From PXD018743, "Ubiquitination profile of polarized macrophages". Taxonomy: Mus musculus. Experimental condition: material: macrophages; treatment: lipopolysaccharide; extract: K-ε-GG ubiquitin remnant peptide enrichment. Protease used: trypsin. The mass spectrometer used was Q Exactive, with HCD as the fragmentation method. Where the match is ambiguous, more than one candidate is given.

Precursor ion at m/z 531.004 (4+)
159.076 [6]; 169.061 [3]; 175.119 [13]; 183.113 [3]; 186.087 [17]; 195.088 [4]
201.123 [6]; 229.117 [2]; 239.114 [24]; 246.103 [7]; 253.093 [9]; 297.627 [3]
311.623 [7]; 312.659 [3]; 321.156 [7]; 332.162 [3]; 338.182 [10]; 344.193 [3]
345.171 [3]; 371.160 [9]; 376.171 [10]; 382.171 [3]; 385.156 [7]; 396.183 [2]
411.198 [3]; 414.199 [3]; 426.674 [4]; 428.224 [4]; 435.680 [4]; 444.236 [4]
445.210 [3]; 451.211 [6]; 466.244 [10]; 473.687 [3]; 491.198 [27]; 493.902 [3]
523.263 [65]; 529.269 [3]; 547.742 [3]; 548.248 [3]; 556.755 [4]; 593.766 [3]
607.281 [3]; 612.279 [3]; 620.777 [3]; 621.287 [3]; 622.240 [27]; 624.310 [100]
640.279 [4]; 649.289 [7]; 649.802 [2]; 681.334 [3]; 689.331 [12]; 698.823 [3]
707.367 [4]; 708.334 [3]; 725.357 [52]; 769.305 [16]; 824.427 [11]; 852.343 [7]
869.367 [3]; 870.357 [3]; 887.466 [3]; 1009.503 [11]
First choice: THHDMFTK[GG]GQVTTGQYR (prob. 0.99)
Modifications: a diglycine remnant of ubiquitin on K8
Chemical formula: C90H137N29O29S
Explained intensity: 84%
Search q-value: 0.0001
Neutral mass: 2119.987 Da
Order not shown by the fragments: T1-H2, G9-Q10
Marked peaks: 159.08 is TG internal; 175.12 is y1; 183.11 is VT-H2O internal; 186.09 is GQ internal; 201.12 is VT internal; 239.11 is b2; 246.10 is b4++; 253.09 is HD internal; 311.62 is b5++; 312.66 is y5++; 321.16 is y2-NH3; 338.18 is y2; 344.19 is TK[GG] internal; 376.17 is b3; 385.16 is b6++; 426.67 is b7-H2O++; 428.22 is K[GG]GQ internal; 435.68 is b7++; 466.24 is y3; 491.20 is b4; 523.26 is y4; 529.27 is TK[GG]GQ internal; 547.74 is b8-H2O++; 548.25 is b8-H2O++ 13C; 556.76 is b8++; 607.28 is y5-NH3; 622.24 is b5; 624.31 is y5; 640.28 is b10-H2O++; 649.29 is b10++; 698.82 is b11++; 708.33 is y6-NH3; 725.36 is y6; 769.31 is b6; 824.43 is y7; 852.34 is b7-H2O; 870.36 is b7; 1009.50 is y9